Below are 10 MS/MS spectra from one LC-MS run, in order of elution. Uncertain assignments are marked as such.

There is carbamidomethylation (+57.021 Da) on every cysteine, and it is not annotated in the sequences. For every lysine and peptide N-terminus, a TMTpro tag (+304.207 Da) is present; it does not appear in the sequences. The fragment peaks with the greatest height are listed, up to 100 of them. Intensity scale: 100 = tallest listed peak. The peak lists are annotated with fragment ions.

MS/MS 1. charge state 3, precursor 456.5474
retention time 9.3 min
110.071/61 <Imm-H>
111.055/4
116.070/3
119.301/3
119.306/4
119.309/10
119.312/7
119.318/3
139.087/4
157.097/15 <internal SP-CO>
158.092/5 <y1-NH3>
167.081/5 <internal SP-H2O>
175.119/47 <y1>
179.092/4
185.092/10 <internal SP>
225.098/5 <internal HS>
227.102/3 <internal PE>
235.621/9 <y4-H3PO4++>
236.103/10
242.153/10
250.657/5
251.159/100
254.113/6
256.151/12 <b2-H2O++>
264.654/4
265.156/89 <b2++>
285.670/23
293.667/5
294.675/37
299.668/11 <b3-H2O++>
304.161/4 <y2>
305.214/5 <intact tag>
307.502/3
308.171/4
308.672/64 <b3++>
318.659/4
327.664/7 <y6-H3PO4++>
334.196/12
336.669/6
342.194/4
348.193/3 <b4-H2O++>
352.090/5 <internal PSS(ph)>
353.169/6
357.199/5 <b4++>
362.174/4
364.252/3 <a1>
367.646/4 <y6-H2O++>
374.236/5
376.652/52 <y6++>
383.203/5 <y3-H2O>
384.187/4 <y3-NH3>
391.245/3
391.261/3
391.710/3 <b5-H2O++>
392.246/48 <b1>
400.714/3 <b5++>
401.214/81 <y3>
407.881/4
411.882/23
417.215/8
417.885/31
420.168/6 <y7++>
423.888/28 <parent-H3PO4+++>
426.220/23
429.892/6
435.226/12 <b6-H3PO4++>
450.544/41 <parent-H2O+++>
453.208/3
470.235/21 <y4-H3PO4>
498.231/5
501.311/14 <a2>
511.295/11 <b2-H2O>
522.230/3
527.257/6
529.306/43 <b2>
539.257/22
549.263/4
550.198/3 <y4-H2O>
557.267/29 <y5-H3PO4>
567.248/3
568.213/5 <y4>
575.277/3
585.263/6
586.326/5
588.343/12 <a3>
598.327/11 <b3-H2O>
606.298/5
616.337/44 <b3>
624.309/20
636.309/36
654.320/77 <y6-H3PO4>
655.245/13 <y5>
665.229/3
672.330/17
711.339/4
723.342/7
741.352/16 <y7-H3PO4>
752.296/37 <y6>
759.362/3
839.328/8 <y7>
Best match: SHSPSS(ph)PER
ID confidence: 99%
Not ruled out: none

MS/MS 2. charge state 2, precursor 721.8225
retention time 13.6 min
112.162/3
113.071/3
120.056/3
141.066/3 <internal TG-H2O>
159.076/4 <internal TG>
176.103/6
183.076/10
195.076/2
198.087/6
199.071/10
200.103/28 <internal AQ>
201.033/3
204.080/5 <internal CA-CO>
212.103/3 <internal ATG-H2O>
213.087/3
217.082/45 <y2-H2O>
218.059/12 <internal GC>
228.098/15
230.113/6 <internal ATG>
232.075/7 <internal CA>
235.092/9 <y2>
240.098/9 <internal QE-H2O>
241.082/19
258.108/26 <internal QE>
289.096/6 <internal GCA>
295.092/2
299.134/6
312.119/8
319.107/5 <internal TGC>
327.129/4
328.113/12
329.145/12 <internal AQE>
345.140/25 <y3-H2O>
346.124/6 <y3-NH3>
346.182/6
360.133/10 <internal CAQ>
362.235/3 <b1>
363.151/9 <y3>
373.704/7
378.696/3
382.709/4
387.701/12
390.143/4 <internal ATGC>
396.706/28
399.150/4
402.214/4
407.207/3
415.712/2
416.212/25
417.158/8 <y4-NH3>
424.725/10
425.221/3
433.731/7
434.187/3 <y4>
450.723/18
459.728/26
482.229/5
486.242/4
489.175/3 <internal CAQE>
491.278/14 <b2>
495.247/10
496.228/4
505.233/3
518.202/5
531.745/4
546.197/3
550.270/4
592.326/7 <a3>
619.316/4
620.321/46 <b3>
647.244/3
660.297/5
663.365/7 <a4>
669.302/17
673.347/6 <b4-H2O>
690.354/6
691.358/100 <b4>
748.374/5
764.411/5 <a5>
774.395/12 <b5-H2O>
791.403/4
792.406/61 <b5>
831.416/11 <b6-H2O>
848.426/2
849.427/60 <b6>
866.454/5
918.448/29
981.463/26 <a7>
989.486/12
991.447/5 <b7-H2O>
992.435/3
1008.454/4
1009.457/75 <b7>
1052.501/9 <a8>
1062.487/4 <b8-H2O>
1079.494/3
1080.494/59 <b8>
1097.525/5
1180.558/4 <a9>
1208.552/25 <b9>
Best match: GEEATGCAQES
ID confidence: 99%
Not ruled out: none

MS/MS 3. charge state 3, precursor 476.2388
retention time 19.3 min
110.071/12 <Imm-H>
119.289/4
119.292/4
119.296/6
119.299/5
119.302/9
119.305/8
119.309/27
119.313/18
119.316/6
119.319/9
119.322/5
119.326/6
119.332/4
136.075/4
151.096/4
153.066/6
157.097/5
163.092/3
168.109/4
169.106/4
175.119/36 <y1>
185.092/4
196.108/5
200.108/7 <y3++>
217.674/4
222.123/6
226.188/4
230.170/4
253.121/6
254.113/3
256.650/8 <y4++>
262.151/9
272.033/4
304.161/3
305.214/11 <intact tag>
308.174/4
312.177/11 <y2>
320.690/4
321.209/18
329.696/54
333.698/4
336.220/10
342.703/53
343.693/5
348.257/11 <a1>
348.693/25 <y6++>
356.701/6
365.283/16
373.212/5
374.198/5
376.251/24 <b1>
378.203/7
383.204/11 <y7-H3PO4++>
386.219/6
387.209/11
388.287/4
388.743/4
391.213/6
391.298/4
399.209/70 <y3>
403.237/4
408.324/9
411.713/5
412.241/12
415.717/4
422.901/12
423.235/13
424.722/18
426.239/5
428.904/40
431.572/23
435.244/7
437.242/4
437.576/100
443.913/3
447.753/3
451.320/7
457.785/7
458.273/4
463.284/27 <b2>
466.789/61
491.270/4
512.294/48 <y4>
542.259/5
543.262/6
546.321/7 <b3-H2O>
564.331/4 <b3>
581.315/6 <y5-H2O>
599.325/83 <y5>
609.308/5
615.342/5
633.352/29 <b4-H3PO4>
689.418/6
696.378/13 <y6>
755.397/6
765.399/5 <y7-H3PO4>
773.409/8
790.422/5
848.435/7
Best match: ASTS(ph)PSLSHR
ID confidence: 99%
Not ruled out: none

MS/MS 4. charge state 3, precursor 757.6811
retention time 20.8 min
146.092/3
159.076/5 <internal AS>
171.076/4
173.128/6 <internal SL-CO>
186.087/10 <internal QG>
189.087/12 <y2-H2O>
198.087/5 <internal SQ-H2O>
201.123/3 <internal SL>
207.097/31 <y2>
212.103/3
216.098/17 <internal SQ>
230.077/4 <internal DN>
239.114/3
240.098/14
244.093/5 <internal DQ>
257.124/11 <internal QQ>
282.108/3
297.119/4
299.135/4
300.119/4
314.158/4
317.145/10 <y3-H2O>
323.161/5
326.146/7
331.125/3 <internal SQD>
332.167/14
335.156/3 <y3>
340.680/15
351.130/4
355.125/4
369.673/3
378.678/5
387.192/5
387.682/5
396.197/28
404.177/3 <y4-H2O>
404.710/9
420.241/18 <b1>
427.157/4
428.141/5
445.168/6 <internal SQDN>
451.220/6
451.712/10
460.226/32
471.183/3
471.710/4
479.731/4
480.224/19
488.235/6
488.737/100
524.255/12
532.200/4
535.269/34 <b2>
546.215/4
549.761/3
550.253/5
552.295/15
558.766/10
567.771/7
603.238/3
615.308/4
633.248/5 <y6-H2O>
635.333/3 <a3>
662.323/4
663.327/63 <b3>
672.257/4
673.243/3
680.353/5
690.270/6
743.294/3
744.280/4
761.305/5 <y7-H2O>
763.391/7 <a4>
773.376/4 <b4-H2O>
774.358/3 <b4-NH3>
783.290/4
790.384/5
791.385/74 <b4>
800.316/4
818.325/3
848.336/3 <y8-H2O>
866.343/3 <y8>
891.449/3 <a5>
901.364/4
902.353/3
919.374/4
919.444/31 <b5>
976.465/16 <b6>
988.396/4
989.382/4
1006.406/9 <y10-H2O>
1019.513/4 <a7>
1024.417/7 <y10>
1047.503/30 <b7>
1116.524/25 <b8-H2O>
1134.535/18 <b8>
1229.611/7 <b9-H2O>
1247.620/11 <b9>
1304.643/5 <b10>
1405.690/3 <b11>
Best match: DDQQQGASLGTSQDNSQTS
ID confidence: 99%
Not ruled out: none

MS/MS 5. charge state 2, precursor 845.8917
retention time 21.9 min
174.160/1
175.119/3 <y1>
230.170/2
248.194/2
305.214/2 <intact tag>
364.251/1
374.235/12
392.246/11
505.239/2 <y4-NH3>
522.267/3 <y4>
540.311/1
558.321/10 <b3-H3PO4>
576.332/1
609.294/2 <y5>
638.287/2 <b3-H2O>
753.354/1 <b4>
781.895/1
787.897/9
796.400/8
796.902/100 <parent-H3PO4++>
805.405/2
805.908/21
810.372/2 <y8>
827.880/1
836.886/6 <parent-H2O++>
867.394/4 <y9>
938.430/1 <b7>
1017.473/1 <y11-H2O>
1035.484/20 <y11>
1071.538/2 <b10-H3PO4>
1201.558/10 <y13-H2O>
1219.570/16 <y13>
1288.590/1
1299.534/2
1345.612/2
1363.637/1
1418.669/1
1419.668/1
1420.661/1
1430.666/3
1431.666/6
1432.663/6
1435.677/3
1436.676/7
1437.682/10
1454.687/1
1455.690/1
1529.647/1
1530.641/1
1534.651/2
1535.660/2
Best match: S(ph)PSPAGGGSSPYSR
ID confidence: 50%
Not ruled out: SPS(ph)PAGGGSSPYSR (prob. 45%)

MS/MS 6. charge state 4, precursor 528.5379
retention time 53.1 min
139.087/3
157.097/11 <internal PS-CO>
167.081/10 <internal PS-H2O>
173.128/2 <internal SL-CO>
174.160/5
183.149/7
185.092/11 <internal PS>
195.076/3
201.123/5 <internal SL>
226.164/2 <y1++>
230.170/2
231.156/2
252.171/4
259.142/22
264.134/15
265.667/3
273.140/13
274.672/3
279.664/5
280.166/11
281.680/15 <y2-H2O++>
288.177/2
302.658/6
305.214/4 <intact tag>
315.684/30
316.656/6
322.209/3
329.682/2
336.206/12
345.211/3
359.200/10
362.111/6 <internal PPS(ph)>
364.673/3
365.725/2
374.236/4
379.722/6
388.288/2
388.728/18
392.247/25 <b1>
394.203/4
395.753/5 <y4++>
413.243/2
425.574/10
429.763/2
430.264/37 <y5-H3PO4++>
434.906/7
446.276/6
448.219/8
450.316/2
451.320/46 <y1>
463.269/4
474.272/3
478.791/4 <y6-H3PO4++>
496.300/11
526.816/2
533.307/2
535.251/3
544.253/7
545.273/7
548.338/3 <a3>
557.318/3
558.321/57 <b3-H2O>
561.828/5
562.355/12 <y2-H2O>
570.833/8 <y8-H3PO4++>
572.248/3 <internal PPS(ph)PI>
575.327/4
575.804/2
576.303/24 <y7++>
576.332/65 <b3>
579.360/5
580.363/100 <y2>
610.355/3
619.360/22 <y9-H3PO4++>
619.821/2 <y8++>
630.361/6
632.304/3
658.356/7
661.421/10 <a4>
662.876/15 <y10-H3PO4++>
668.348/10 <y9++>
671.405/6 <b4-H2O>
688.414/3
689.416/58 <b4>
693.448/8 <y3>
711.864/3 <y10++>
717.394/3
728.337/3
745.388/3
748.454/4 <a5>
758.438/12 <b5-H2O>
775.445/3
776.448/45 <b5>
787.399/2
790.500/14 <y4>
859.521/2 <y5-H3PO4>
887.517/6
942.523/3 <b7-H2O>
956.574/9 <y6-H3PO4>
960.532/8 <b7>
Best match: SPSLSPSPPS(ph)PIEK
ID confidence: 99%
Not ruled out: none

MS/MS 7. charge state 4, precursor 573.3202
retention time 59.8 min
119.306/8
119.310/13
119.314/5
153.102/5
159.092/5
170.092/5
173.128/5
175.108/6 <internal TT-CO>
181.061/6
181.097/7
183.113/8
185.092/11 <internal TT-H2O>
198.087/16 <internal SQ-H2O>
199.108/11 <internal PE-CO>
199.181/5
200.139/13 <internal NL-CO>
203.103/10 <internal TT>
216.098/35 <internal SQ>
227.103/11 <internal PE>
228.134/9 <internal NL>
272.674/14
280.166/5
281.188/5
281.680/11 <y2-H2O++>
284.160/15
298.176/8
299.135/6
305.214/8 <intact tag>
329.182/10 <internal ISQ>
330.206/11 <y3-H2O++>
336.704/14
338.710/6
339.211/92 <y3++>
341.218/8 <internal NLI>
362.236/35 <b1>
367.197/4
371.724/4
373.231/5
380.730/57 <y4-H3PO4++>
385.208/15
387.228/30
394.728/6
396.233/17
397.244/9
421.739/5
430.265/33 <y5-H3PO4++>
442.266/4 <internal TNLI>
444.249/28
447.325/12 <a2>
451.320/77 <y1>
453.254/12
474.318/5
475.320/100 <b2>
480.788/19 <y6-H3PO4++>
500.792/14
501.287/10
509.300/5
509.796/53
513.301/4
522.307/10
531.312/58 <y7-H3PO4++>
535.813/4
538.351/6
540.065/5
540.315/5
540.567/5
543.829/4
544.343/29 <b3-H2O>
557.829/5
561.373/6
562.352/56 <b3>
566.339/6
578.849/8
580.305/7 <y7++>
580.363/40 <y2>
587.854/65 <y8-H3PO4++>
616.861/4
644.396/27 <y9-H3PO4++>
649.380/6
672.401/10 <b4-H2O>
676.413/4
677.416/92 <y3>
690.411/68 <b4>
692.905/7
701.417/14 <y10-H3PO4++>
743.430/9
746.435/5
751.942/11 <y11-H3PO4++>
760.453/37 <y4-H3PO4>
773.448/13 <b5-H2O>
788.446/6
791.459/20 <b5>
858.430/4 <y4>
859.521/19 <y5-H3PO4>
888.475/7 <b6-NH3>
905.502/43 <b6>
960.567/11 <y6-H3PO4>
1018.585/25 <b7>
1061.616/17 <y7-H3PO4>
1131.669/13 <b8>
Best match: GISQTNLITTVT(ph)PEK
ID confidence: 99%
Not ruled out: none

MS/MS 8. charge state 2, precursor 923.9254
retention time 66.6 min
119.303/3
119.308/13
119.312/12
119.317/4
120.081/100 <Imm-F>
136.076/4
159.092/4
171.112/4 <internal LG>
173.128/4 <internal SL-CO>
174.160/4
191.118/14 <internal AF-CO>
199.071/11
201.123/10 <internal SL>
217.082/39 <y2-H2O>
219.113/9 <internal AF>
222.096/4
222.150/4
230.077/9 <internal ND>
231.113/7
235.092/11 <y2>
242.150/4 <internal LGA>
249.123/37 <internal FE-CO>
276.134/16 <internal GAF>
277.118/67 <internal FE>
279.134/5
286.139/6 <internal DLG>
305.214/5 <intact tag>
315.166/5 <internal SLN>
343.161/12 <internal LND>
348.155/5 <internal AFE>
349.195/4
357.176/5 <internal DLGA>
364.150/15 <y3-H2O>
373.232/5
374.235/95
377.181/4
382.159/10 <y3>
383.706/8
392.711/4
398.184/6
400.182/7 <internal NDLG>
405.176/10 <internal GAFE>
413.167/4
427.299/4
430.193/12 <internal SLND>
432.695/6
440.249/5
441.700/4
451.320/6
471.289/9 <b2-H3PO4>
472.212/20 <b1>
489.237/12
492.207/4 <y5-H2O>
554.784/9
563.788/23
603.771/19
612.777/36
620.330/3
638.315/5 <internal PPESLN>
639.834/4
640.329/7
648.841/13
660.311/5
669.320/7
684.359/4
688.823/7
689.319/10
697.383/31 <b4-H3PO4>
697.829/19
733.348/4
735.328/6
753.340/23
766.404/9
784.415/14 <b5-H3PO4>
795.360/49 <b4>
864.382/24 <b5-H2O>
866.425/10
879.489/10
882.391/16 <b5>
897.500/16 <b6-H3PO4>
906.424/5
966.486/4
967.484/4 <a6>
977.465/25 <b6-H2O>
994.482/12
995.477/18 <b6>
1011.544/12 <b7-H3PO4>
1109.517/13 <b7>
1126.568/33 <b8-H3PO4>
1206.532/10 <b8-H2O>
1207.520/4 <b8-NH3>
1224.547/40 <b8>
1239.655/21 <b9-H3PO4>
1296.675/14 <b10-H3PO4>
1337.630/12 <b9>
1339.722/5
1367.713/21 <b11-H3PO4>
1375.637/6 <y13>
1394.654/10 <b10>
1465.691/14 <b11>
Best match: S(ph)PPESLNDLGAFES
ID confidence: 99%
Not ruled out: none

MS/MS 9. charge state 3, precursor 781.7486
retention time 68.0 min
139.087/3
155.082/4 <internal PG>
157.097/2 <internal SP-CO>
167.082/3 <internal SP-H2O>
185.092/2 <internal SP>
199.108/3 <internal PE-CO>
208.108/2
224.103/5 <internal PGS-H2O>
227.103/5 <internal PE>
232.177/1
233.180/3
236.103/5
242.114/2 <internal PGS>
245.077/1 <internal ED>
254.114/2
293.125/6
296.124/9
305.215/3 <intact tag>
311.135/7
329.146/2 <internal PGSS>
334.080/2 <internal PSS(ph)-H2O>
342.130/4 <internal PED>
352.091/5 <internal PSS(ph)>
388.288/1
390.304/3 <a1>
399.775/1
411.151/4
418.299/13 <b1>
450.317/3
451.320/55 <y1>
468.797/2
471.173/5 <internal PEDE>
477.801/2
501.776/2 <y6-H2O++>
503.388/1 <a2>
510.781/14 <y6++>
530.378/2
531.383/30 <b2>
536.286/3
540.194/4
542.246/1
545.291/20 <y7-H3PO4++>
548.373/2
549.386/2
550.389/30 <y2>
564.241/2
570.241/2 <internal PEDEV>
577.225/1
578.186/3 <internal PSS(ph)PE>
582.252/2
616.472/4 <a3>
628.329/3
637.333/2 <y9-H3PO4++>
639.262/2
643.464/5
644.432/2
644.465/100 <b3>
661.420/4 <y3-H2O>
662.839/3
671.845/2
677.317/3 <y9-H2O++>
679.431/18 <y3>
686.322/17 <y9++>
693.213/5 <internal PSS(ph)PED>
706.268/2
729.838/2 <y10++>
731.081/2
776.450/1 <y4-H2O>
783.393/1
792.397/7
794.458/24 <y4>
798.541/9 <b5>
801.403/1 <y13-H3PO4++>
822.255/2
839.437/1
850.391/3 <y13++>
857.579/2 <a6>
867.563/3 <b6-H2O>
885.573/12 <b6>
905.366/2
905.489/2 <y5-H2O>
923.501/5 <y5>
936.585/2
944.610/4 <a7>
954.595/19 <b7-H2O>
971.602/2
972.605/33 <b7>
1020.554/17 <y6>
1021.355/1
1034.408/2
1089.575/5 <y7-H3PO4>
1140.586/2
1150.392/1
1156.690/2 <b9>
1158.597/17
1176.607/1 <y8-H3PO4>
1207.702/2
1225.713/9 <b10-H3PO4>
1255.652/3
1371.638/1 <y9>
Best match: LLLPGSSPSS(ph)PEDEVK
ID confidence: 99%
Not ruled out: none

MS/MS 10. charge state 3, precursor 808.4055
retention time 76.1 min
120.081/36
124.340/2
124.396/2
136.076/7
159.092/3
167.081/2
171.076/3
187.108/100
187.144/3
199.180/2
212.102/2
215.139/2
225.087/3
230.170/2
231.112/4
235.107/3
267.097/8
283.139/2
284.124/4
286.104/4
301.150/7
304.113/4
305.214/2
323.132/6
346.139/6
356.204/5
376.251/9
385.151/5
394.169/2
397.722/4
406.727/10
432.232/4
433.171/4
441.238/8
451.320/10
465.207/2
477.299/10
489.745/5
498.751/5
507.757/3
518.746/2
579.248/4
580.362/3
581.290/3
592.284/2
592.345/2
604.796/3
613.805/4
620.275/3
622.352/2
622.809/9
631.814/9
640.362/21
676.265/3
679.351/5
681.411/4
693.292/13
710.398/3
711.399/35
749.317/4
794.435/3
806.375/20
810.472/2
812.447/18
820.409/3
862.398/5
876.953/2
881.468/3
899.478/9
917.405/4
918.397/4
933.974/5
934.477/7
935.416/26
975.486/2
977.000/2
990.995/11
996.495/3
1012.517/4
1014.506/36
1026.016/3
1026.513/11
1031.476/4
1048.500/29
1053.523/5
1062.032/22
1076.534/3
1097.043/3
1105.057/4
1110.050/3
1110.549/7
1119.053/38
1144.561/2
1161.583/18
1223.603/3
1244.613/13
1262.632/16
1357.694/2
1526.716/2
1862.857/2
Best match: none found

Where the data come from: The sample material stems from Mus musculus. Protein cleavage by trypsin. How were the ions fragmented? By HCD.